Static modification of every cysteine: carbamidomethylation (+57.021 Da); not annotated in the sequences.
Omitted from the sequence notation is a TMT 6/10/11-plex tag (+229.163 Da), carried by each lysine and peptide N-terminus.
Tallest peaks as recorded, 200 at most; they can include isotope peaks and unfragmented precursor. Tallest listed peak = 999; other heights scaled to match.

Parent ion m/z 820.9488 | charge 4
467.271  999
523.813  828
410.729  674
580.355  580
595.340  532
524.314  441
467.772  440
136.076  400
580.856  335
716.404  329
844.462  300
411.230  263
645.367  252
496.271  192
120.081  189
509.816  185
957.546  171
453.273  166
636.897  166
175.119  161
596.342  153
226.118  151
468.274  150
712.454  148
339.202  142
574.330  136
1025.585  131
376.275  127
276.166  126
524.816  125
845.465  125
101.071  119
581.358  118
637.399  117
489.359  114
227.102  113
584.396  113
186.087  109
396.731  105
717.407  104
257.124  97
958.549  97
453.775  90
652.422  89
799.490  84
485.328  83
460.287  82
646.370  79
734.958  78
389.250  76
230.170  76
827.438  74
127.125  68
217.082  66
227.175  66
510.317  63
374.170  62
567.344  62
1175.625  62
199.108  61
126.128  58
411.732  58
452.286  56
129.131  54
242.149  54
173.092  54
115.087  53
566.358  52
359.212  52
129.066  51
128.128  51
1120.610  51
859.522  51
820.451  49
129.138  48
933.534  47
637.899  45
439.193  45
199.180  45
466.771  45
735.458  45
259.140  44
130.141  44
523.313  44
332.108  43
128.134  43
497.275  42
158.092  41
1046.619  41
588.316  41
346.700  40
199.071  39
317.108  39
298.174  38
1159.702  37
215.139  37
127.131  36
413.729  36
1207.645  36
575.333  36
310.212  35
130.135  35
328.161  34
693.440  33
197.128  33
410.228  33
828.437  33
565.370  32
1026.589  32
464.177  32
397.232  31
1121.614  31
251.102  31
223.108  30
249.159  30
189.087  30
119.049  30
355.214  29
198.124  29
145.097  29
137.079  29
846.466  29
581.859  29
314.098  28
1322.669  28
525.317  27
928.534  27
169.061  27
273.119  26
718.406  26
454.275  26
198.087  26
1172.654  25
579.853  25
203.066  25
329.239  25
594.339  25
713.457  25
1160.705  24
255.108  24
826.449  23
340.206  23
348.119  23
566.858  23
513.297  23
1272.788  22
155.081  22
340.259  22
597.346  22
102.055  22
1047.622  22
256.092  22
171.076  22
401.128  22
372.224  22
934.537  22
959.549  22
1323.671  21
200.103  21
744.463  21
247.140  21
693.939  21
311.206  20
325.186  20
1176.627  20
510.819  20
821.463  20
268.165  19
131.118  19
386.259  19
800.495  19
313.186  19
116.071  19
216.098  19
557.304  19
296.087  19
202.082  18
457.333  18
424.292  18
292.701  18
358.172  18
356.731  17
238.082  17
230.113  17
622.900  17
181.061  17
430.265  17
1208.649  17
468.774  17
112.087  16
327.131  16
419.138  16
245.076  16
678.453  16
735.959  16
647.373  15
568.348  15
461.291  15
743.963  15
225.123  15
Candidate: EHVPQLLLLLTAGQSEDSYLQAANALTR (high, 99%)
Monoisotopic mass: 3279.7666 Da | Mass error: -0.2 ppm | Taxon: Homo sapiens
What each peak is:
101.071  immonium Q
102.055  immonium E
112.087  immonium R-NH3
126.128  reporter ion
127.125  reporter ion
127.131  reporter ion
128.128  reporter ion
128.134  reporter ion
129.066  internal AG
129.131  reporter ion
129.138  reporter ion
130.135  reporter ion
130.141  reporter ion
136.076  immonium Y
137.079  immonium Y+i
145.097  internal TA-CO
155.081  internal TA-H2O
158.092  y1-NH3
173.092  internal TA
175.119  y1
186.087  internal GQ
189.087  internal SE-CO
197.128  internal VP
198.087  internal QS-H2O
198.124  internal PQ-CO
199.071  internal SE-H2O
199.180  internal LL-CO
200.103  internal QA
203.066  internal DS
215.139  internal LT
216.098  internal QS
217.082  internal SE
223.108  internal SY-CO
226.118  internal PQ
227.175  internal LL
230.113  internal TAG
230.170  tag ion
242.149  internal QL
245.076  internal ED
251.102  internal SY
255.108  internal GQS-H2O
257.124  internal AGQ
259.140  y2-NH3
273.119  internal GQS
276.166  y2
298.174  b3(2+)
313.186  internal LQA
314.098  internal SED-H2O
325.186  internal VPQ
328.161  internal AANA
332.108  internal SED
339.202  internal PQL
340.206  internal PQL+i
340.259  internal LLL
346.700  b4(2+)
358.172  internal TAGQ
359.212  b1
372.224  y3-NH3
389.250  y3
410.729  b5(2+)
411.230  b5(2+)+i
411.732  b5(2+)+2i
413.729  y8-H2O(2+)
419.138  internal SEDS
452.286  internal PQLL
460.287  y4
461.291  y4+i
467.271  b6(2+)
467.772  b6(2+)+i
468.274  b6(2+)+2i
468.774  b6(2+)+3i
496.271  b2
497.275  b2+i
523.813  b7(2+)
524.314  b7(2+)+i
524.816  b7(2+)+2i
525.317  b7(2+)+3i
557.304  y5-NH3
565.370  internal PQLLL
567.344  a3
568.348  a3+i
574.330  y5
575.333  y5+i
580.355  b8(2+)
580.856  b8(2+)+i
581.358  b8(2+)+2i
581.859  b8(2+)+3i
595.340  b3
596.342  b3+i
597.346  b3+2i
636.897  b9(2+)
637.399  b9(2+)+i
637.899  b9(2+)+2i
645.367  y6
646.370  y6+i
647.373  y6+2i
678.453  internal PQLLLL
693.440  b10(2+)
693.939  b10(2+)+i
716.404  y7
717.407  y7+i
718.406  y7+2i
734.958  b11-H2O(2+)
735.458  b11-H2O(2+)+i
735.959  b11-H2O(2+)+2i
743.963  b11(2+)
744.463  b11(2+)+i
826.449  y8-H2O
827.438  y8-NH3
828.437  y8-NH3+i
844.462  y8
845.465  y8+i
846.466  y8+2i
933.534  b6
934.537  b6+i
957.546  y9
958.549  y9+i
959.549  y9+2i
1046.619  b7
1047.622  b7+i
1120.610  y10
1121.614  y10+i
1159.702  b8
1160.705  b8+i
1207.645  y11
1208.649  y11+i
1272.788  b9
1322.669  y12
1323.671  y12+i

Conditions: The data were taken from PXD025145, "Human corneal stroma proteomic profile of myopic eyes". Sample: Homo sapiens. Experimental condition: run type: fraction series; material: corneal stroma tissue (surgical lenticule); clinical group: myopia; tmt channels: low myopia (3 pools) and high myopia (3 pools); fraction: fraction 14. Peptides were produced with trypsin as the protease. The instrument in this experiment was Q Exactive; ions were fragmented by HCD.